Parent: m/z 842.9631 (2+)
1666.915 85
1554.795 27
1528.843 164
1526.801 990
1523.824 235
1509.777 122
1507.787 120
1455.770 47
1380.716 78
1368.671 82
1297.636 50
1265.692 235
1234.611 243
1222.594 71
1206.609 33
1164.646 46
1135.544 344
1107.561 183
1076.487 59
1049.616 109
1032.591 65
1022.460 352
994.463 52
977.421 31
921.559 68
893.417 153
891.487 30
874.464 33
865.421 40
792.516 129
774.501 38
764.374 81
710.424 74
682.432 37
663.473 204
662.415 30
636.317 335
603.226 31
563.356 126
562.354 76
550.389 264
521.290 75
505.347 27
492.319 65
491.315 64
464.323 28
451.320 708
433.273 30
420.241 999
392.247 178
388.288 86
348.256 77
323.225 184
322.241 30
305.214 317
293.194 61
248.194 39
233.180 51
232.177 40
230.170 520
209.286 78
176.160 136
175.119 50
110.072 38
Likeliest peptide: (tmtpro)-DM(ox)EYYLVK(tmtpro) (75%)
Observed mass: 1683.912 Da
Annotated peaks: b1 420.241, y1 451.320, b5 1022.460, b6 1135.544, tag ion 305.214, y2 550.389, b7 1234.611, y7 1265.692, y3 663.473, a1 392.247, a5 994.463, a7 1206.609

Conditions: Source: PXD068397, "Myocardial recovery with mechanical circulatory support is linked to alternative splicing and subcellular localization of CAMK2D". Organism of origin: Homo sapiens. Heart tissue reduced/alkylated (TCEP, chloroacetamide), SP3 Lys-C/trypsin digestion, TiO2 then Fe-NTA phosphopeptide enrichment, TMTpro labelling, high-pH reversed-phase fractionation into 12 fractions, nanoLC C18 on Q Exactive HF-X, DDA top15 HCD. Proteins were subjected to digestion with trypsin. The data come from Q Exactive HF-X. These are deconvoluted peaks, so an ion of higher charge, the precursor included, can appear at its 1+ m/z.